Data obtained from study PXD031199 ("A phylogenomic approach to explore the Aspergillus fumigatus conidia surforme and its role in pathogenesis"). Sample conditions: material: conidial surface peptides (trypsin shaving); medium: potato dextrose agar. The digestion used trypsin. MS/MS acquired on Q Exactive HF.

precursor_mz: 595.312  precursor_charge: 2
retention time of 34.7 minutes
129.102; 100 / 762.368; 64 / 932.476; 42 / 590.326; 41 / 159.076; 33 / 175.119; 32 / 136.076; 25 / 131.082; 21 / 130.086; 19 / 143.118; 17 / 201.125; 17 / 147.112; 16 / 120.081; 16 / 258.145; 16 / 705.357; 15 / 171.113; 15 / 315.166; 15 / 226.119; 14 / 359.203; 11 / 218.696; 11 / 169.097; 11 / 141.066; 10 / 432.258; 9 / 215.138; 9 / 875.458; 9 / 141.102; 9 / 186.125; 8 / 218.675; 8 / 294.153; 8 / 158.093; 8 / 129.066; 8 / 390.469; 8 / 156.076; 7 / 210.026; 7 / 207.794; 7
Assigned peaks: a(2) = 131.08 | b(2)-H2O = 141.07 | AV-CO internal = 143.12 | y(1)-NH3 = 158.09 | b(2) = 159.08 | AV internal = 171.11 | y(1) = 175.12 | TV internal = 201.13 | b(3) = 258.15 | b(4) = 315.17 | y(4) = 432.26 | y(6) = 590.33 | y(7) = 705.36 | y(8) = 762.37 | y(9) = 875.46 | y(10) = 932.48
Top hit: SAVGLGDGTVASR, probability 99%
Formula: C48H84N16O19
Theoretical neutral mass: 1188.6099 Da
Matched intensity: 55%
Bonds covered: 8 of 12
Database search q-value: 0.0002
Measured neutral mass: 1188.609 Da
Residues the ladder does not order: S1-A2, G8-T9, V10-S12